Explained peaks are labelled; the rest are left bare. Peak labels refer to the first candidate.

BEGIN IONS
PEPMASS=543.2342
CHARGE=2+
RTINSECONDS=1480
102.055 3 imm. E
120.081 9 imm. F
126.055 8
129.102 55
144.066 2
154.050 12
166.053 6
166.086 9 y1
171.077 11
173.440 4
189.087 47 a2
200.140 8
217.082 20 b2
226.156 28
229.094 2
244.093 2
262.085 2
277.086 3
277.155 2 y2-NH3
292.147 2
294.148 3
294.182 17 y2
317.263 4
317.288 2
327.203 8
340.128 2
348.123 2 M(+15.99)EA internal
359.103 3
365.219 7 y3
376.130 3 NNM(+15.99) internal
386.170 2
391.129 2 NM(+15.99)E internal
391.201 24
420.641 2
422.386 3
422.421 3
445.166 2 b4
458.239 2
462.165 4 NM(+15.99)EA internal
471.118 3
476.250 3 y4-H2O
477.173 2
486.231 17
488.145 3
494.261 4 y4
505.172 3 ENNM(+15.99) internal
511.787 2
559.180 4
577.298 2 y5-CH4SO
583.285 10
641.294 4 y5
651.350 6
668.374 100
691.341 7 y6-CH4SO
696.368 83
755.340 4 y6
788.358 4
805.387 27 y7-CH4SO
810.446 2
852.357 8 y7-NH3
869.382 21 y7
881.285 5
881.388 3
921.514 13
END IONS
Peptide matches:
1. SENNM(+15.99)EAKF: 99%
PTMs: oxidation on M5
Matched intensity: 31%
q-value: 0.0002
Species: Homo sapiens
Residues the ladder does not order: S1-E2
Probable co-eluting peptide: REAEPIPKM(+15.99) [z=2] - y1 166.053, y2 294.148, y3 391.201, b4 486.231, b5 583.285, b6 696.368, b8 921.514

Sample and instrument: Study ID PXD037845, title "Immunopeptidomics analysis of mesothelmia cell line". In terms of species, the sample is from Homo sapiens. Was there a digestion step? No, the peptides were measured without protease treatment. Data acquired on Orbitrap Fusion.